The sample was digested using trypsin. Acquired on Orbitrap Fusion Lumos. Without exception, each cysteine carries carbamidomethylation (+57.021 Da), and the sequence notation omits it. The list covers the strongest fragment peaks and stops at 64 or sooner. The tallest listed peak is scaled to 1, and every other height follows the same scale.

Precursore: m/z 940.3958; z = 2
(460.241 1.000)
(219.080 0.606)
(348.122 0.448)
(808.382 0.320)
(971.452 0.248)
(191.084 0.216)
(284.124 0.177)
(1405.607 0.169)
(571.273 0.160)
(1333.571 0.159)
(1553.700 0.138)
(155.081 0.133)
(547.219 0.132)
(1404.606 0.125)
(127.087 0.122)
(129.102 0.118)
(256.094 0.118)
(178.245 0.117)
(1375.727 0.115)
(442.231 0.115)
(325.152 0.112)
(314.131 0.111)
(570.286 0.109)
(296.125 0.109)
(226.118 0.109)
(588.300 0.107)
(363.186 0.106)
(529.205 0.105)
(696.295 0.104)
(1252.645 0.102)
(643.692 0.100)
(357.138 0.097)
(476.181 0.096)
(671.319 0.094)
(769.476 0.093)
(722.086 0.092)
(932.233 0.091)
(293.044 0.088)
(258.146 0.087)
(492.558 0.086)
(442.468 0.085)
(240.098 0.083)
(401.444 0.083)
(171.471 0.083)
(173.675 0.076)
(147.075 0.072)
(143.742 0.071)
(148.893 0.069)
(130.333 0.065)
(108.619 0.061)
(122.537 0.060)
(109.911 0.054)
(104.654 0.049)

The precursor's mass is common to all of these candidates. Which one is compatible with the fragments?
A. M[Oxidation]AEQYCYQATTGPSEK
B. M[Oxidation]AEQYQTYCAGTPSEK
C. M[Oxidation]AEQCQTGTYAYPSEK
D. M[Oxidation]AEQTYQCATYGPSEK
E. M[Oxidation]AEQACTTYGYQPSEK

E
Matched b and y ions per candidate: 6 for A, 6 for B, 6 for C, 6 for D and 11 for E.

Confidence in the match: 0.99
Identified fragments: y4 (460.241), b2 (219.080), b3 (348.122), y7 (808.382), y8 (971.452), a2 (191.084), b3-CH4SO (284.124), y12 13C (1405.607), y5-NH3 (571.273), y11 (1333.571), b2-CH4SO (155.081), b5 (547.219), y12 (1404.606), y1-H2O (129.102), y4-H2O (442.231), y5-H2O (570.286), QP internal (226.118), y5 (588.300), y3 (363.186), b5-H2O (529.205), b4 (476.181), y2-H2O (258.146)